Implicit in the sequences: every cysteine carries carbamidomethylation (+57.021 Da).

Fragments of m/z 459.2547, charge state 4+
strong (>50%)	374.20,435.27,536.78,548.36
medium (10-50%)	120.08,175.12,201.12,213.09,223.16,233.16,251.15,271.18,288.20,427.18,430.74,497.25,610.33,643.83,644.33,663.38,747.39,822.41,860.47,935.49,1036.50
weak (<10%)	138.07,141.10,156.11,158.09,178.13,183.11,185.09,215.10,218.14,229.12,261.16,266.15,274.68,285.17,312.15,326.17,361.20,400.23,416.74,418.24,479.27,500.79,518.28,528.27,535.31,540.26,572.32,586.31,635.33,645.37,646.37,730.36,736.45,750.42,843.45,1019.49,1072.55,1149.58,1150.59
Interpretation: HLQRPDIPDVDLFLR
Reliability: 0.99
Calculated monoisotopic mass: 1832.9897 Da
Precursor mass error: -0.0 ppm
Explained intensity: 88%
Bonds covered: 11 of 14
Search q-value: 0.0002
Source protein: Decaprenyl diphosphate synthase (uppS, P9WFF7)
Organism: Mycobacterium tuberculosis
Measured neutral mass: 1832.990 Da
Interpreted peaks: y1 = 175.12, y2 = 288.20, y3 = 435.27, y3^2 = 218.14, y4 = 548.36, y4^2 = 274.68, y5 = 663.38, b2 = 251.15, b4 = 535.31, b6 = 747.39, b6^2 = 374.20, b7 = 860.47, b7^2 = 430.74, b8^2 = 479.27, b9 = 1072.55, b9^2 = 536.78, b10^2 = 586.31, b11^2 = 643.83, y1-17 = 158.09, y2-17 = 271.18, y3-17 = 418.24, y5-18 = 645.37, b3-18 = 361.20, b4-17 = 518.28, b6-17 = 730.36, b7-17 = 843.45, a2 = 223.16, PD-28 internal = 185.09, DI-28 internal = 201.12, PD internal = 213.09, DV internal = 215.10, DI internal = 229.12, LF-28 internal = 233.16, LF internal = 261.16, QR internal = 285.17, PDV internal = 312.15, PDI internal = 326.17, PDVD internal = 427.18, QRPD internal = 497.25, PDVDL internal = 540.26, imm F = 120.08, b11^2 13C = 644.33, y5-18 13C = 646.37

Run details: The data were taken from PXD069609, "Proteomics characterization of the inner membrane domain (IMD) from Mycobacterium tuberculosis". The sample is from Mycobacterium tuberculosis TBR27. The sample: material: inner membrane domain fraction; medium: Middlebrook 7H9 with OADC. Proteins were digested with trypsin. Data acquired on Q Exactive.